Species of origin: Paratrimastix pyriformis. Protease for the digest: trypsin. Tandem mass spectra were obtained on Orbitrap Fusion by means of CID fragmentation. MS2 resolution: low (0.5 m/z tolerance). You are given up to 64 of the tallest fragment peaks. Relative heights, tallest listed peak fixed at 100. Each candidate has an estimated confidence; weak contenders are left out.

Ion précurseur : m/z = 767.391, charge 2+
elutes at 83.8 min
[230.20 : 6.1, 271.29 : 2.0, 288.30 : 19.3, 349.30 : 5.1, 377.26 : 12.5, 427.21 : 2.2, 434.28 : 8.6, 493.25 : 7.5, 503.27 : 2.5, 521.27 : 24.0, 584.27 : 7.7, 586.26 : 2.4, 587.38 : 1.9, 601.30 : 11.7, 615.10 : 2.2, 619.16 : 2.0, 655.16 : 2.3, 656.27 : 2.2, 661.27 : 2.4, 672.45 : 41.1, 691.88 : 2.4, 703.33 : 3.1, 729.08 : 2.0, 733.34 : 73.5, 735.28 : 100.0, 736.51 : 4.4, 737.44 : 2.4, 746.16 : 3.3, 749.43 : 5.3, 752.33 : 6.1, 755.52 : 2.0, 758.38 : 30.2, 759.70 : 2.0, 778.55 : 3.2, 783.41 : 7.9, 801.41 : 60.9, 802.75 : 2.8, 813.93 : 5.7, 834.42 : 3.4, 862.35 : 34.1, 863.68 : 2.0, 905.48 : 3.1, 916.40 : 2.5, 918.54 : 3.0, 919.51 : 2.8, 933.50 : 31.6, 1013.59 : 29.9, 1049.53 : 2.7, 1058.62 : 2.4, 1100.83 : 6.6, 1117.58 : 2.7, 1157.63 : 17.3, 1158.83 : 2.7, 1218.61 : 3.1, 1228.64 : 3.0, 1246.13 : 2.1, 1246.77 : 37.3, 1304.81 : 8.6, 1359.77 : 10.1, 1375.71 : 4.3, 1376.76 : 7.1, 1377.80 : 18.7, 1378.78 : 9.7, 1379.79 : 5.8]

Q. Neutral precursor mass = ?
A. It is 1532.767 Da, since (m/z − 1.00728) × 2 gives that value.

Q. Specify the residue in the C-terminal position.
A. Arginine, written R.

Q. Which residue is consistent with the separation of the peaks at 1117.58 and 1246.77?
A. gap=129.19; residue=glutamate (E); residue mass=129.04

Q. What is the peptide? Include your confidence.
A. (+229.16)-FGSPDEAPSELR [0.99]

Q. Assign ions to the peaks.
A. 271.29 [y2-NH3], 288.30 [y2], 349.30 [a1], 377.26 [b1], 434.28 [b2], 493.25 [a3], 503.27 [b3-H2O], 521.27 [b3], 584.27 [y5-NH3], 601.30 [y5], 672.45 [y6], 733.34 [b5], 758.38 [precursor-H2O^2+], 783.41 [y7-H2O], 801.41 [y7], 834.42 [a6], 862.35 [b6], 905.48 [a7], 916.40 [y8], 933.50 [b7], 1013.59 [y9], 1117.58 [b9], 1157.63 [y11], 1158.83 [y11 iso1], 1218.61 [a10], 1228.64 [b10-H2O], 1246.77 [b10], 1359.77 [b11]

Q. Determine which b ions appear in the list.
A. b1, b2, b3, b5, b6, b7, b9, b10 and b11.

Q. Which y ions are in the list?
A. y2, y5, y6, y7, y8, y9 and y11.

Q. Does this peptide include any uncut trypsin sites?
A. Missed sites: 0.

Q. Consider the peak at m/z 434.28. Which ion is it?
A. m/z 434.28 is assigned as b2, that is, the first 2 residues (FG), charge 1+.